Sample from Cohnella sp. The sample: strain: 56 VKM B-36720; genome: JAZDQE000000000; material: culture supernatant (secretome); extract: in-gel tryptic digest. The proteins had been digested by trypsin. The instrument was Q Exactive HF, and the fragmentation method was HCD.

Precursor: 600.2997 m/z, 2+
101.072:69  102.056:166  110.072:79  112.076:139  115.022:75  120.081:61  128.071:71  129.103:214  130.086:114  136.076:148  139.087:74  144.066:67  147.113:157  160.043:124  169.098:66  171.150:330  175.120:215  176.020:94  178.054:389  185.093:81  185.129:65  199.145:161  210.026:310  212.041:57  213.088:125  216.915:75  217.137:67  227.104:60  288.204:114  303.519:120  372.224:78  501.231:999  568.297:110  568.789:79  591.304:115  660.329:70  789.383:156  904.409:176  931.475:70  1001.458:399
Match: VVPDEQDELR
How sure: near certain
Chemical formula: C50H82N14O20
Calculated monoisotopic mass: 1198.5830 Da
Mass error: +1.6 ppm
Explained intensity: 50%
Backbone bonds with an ion: 6 of 9
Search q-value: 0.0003
Protein match: MogA/MoaB family molybdenum cofactor biosynthesis protein (KB449_04470, A0ABT6TCY8)
Position in protein: 44-53
Measured neutral mass: 1198.585 Da
Order not fixed by the main ion series: Q6-E8
Matched peaks: 101.072 [Imm-Q]; 102.056 [Imm-E]; 171.150 [a2]; 175.120 [y1]; 185.093 [internal-PD-CO]; 199.145 [b2]; 213.088 [internal-PD]; 288.204 [y2]; 501.231 [y8++]; 660.329 [y5]; 789.383 [y6]; 904.409 [y7]; 1001.458 [y8]